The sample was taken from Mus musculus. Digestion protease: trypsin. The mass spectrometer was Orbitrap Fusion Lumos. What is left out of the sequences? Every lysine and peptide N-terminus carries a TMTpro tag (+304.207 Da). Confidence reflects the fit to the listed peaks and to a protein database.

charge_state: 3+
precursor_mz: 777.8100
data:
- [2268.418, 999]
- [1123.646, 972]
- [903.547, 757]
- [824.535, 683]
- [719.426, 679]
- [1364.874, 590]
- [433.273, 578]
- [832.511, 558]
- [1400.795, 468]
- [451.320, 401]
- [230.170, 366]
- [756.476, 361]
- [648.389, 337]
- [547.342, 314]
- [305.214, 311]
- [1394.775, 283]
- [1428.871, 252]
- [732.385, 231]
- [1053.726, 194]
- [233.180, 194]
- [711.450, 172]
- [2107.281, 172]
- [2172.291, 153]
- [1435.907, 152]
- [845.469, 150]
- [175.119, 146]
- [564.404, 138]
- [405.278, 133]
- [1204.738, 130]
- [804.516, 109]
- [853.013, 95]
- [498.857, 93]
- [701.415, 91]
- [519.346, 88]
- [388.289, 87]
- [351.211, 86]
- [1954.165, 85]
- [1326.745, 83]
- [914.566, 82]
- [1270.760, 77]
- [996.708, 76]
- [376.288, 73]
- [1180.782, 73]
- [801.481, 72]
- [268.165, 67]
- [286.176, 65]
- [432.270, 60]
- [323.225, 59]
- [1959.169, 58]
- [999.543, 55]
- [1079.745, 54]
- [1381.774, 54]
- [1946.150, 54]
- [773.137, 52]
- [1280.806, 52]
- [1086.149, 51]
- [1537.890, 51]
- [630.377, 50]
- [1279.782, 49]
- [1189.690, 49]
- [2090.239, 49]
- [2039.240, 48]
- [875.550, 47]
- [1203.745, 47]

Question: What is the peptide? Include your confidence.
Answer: EITALAPSTM[Oxidation]KIK
Reliability: 99%
Also possible: none found

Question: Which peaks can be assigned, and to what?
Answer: 903.547 b6 | 719.426 b4 | 1364.874 y7-CH4SO | 832.511 b5 | 451.320 y1 | 756.476 parent-CH4SO+++ | 648.389 b3 | 547.342 b2 | 305.214 intact tag | 1428.871 y7 | 1435.907 y8-CH4SO | 564.404 y2 | 804.516 a5 | 498.857 y3++ | 701.415 b4-H2O | 519.346 a2 | 996.708 y3 | 268.165 internal ITA-H2O | 286.176 internal ITA | 1079.745 y4-CH4SO | 630.377 b3-H2O | 875.550 a6

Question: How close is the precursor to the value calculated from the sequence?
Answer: The error is +0.7 ppm, given a calculated m/z of 777.8094.